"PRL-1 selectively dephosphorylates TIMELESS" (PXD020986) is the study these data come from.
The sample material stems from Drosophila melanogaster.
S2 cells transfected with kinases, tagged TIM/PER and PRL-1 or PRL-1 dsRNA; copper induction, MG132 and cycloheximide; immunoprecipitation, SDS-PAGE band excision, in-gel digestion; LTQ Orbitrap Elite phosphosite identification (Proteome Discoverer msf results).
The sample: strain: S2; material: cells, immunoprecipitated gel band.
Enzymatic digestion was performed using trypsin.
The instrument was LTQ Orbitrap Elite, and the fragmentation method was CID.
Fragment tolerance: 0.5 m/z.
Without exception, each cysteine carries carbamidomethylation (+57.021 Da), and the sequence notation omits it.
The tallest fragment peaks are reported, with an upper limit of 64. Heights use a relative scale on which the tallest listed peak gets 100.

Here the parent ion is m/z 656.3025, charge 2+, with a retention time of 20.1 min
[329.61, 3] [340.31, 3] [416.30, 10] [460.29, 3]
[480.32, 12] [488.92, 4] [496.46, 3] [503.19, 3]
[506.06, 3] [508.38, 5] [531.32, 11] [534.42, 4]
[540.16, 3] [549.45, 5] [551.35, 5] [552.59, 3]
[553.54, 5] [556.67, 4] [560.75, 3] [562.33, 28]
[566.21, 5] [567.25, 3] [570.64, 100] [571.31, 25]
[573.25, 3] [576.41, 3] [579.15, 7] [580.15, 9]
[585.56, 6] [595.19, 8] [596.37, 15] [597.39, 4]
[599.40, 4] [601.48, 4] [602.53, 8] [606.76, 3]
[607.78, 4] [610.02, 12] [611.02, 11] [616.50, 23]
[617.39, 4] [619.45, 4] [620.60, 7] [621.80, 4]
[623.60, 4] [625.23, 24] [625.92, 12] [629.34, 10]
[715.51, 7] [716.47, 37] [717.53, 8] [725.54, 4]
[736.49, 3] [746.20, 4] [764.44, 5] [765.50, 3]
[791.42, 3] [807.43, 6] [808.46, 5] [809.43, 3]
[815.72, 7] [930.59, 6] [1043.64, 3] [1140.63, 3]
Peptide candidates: {"GNPNNVGGAN(deam)SGPR": "95%"}
Formula: C51H82N20O21; Calculated monoisotopic mass: 1310.5963 Da; Mass error: -4.5 ppm; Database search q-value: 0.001; Protein: La-related protein Larp4B (Larp4B, Q9I7T7); Order not shown by the fragments: G1-N2, N4-V6, S11-R14
Peaks accounted for: [(416.30, "y4"), (531.32, "y5"), (602.53, "y6"), (716.47, "y8"), (1043.64, "y11"), (1140.63, "y12"), (570.64, "y12^2"), (596.37, "b6"), (480.32, "b5-NH3"), (764.44, "b9-NH3"), (597.39, "b6 M+1"), (717.53, "y8 M+1")]